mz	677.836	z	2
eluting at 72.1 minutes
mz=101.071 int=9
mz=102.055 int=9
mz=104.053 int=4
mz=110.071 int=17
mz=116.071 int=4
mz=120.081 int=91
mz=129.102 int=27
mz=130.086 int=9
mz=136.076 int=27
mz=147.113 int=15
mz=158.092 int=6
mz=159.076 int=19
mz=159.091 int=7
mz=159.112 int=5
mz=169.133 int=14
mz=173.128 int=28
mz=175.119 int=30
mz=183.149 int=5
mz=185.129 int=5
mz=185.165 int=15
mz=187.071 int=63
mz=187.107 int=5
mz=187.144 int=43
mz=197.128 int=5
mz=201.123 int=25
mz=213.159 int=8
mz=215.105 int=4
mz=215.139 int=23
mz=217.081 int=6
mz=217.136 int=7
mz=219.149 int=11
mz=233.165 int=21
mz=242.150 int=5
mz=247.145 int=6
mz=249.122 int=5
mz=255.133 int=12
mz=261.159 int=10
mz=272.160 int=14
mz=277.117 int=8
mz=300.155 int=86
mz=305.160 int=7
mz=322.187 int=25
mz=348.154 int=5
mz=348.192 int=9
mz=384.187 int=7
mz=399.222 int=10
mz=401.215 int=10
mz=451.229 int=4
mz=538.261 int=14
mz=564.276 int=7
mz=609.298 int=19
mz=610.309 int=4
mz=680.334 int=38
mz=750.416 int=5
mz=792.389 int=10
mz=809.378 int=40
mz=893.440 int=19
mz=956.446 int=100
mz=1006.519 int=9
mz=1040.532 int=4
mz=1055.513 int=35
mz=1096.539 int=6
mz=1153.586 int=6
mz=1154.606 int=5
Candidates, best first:
1. DALVFEAASEFR | 99%
Formula: C61H91N15O20
Theoretical neutral mass: 1353.6565 Da
Matched intensity: 61%
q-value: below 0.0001
Protein match: Proteasome subunit beta (Prosbeta1, Q95SA6)
Ions assigned: 102.055 [immonium E], 120.081 [immonium F], 158.092 [y1-NH3], 159.076 [a2], 175.119 [y1], 185.129 [int. AL], 185.165 [int. LV-CO], 187.071 [b2], 213.159 [int. LV], 217.081 [int. SE], 219.149 [int. VF-CO], 247.145 [int. VF], 249.122 [int. FE-CO], 272.160 [a3], 277.117 [int. FE], 300.155 [b3], 305.160 [y2-NH3], 322.187 [y2], 348.154 [int. FEA], 399.222 [b4], 451.229 [y3], 538.261 [y4], 609.298 [y5], 680.334 [y6], 809.378 [y7], 956.446 [y8], 1055.513 [y9]

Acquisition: Biological source: Drosophila melanogaster. The protein sample was treated with trypsin for digestion. Precursors were fragmented using HCD; instrument: Q Exactive.